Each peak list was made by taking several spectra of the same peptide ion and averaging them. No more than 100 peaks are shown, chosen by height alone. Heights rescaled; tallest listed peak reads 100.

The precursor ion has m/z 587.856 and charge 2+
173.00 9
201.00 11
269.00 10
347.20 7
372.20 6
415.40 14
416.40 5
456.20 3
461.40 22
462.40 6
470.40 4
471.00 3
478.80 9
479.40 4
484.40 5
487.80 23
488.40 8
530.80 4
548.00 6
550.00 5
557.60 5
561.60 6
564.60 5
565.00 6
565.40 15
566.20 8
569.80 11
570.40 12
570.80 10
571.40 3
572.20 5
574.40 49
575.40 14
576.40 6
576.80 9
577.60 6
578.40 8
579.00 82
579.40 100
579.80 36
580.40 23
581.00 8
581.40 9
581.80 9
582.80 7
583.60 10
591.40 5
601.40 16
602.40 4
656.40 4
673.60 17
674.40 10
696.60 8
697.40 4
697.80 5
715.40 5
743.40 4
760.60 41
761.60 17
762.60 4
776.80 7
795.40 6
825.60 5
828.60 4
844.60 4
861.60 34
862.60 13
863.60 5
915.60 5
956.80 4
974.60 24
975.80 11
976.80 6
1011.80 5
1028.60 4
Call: SLLTSVINSIK, probability 99%
Modified residues: none; Elemental formula: C52H95N13O17; Theoretical neutral mass: 1173.6969 Da; Matched intensity: 49%
Fragment matches:
  201.00 b2
  347.20 y3
  415.40 b4
  416.40 b4 isotope
  461.40 y4
  462.40 y4 isotope
  484.40 b5-H2O
  487.80 y9^2+
  574.40 y5
  575.40 y5 isotope
  579.00 precursor-H2O^2+
  601.40 b6
  602.40 b6 isotope
  656.40 y6-NH3
  673.60 y6
  696.60 b7-H2O
  697.40 b7-H2O isotope
  760.60 y7
  761.60 y7 isotope
  828.60 b8
  844.60 y8-NH3
  861.60 y8
  862.60 y8 isotope
  915.60 b9
  956.80 y9-H2O
  974.60 y9
  1011.80 b10-NH3
  1028.60 b10

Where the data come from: The origin of the sample is Danio rerio. The fragmentation method was CID. Fragment masses are of low resolution, good to about 0.5 m/z.